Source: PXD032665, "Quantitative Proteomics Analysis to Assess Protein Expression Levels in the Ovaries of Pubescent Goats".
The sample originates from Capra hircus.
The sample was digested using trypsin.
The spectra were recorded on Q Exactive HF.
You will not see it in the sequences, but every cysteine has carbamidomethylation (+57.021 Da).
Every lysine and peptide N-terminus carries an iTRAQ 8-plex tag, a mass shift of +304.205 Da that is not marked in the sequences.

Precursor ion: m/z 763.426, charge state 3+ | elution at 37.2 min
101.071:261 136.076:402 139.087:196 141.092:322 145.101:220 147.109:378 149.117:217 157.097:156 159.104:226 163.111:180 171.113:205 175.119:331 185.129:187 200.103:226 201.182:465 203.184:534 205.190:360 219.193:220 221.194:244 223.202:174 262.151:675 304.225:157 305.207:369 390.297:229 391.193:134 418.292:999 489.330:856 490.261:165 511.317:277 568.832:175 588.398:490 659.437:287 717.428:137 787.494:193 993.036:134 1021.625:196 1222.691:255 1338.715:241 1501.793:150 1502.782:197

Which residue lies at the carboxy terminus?
Arginine (R)

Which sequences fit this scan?
IAVAQYSDDVKVESR
Confidence: 99%

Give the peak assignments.
101.071: immonium Q, 136.076: immonium Y, 171.113: int. AV, 175.119: y1, 200.103: int. AQ, 262.151: y2, 390.297: a1, 391.193: y3, 418.292: b1, 489.330: b2, 490.261: y4, 511.317: y6^2, 568.832: y7^2, 588.398: b3, 659.437: b4, 787.494: b5, 1021.625: y6, 1338.715: y9, 1501.793: y10

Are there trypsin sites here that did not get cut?
Uncut after K11; total 1.

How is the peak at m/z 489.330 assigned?
The m/z 489.330 peak is b2, meaning the first 2 residues (IA), charge 1+.

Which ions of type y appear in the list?
y1, y2, y3, y4, y6, y7, y9 and y10.

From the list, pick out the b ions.
b1, b2, b3, b4 and b5.